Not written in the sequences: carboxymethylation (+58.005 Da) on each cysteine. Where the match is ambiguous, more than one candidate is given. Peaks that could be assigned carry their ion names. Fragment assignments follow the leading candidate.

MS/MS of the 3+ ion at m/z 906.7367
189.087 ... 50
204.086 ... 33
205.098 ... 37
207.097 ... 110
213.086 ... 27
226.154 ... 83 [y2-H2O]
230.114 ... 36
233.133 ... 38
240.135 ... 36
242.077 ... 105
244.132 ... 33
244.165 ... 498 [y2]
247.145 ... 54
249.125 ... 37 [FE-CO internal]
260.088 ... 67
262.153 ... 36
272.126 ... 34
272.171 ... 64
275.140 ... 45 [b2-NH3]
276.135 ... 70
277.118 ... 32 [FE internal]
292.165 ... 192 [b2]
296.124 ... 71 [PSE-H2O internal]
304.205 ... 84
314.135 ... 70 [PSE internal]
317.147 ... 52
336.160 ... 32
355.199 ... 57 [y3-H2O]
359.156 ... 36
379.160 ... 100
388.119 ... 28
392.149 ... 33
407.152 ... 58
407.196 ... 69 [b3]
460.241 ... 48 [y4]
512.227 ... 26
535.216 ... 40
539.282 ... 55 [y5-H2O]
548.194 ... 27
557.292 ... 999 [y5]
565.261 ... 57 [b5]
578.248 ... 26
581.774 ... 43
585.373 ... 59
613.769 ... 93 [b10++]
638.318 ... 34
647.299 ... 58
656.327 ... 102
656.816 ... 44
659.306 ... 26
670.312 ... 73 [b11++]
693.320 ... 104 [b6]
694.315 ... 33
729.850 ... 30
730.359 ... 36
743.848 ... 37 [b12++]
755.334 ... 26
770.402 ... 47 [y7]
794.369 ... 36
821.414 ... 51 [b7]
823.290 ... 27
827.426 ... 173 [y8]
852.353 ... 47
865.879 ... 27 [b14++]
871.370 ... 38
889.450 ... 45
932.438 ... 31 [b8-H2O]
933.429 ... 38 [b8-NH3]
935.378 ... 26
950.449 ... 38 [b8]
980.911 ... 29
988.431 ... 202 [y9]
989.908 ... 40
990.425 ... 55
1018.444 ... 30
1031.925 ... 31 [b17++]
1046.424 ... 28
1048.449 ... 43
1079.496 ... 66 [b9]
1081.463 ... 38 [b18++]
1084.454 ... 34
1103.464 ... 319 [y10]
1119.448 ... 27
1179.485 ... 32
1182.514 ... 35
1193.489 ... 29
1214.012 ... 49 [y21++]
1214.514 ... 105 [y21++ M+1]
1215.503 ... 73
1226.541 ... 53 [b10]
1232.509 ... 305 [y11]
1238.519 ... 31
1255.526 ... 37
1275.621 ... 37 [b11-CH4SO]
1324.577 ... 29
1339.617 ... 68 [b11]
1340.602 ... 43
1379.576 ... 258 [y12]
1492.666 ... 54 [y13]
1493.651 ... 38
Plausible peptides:
  YKDSAQKEEM(+15.99)IFEDCGNVPSEPK (confidence 99%)
Formula: C115H176N28O44S2 | Calculated mass: 2717.1837 Da | Bonds covered: 18 of 22 | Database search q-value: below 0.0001 | Protein: Sodium/potassium-transporting ATPase subunit beta (ATP1B1, A0A5F4W9X4) | Residues: 112-134 | Order not shown by the fragments: Y1-K2, S4-A5, S20-E21, P22-K23

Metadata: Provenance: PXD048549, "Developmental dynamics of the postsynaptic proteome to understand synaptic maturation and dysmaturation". The study covers Callithrix jacchus and Mus musculus. Experimental condition: health: normal; time: adult; extract: postsynaptic density fraction. Protein digestion was performed with trypsin. Mass spectrometer: Q Exactive HF-X. Fragmentation method: HCD.